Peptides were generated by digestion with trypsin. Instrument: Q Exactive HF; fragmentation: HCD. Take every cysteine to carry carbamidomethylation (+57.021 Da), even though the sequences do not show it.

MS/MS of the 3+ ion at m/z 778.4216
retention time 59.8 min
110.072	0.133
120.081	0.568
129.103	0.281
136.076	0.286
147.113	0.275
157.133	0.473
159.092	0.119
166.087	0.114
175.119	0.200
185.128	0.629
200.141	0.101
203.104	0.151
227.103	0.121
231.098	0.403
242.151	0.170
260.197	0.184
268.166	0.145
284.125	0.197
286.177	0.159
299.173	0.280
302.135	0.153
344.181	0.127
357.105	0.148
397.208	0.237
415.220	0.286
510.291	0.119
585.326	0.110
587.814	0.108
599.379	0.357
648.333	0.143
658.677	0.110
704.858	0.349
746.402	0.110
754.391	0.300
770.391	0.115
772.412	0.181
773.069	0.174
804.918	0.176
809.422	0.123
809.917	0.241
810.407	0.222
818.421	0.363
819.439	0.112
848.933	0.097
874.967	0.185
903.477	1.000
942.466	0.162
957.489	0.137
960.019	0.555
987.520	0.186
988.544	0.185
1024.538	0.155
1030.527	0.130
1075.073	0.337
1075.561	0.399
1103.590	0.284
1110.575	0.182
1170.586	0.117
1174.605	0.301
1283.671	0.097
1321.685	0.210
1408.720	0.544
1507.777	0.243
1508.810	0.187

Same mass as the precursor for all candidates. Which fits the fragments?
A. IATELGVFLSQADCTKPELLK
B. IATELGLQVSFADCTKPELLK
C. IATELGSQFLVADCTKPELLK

Option B. Compare the matched b and y ions: 17 for A, 23 for B and 17 for C.

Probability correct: 0.99
Fragment ions:
- 147.11: y1
- 260.20: y2
- 599.38: y5
- 988.54: y8
- 1103.59: y9
- 1174.61: y10
- 587.81: y10++
- 1321.69: y11
- 1408.72: y12
- 704.86: y12++
- 1507.78: y13
- 754.39: y13++
- 818.42: y14++
- 874.97: y15++
- 903.48: y16++
- 960.02: y17++
- 1024.54: y18++
- 1075.07: y19++
- 1110.58: y20++
- 185.13: b2
- 286.18: b3
- 415.22: b4
- 585.33: b6
- 129.10: y1-H2O
- 809.42: y14-H2O++
- 809.92: y14-NH3++
- 268.17: b3-H2O
- 397.21: b4-H2O
- 510.29: b5-H2O
- 157.13: a2
- 772.41: precursor-H2O+++
- 203.10: internal TE-CO
- 227.10: internal PE
- 231.10: internal TE
- 242.15: internal LQ
- 284.13: internal ATE-H2O
- 299.17: internal GLQ
- 302.14: internal ATE
- 344.18: internal TEL
- 120.08: Imm-F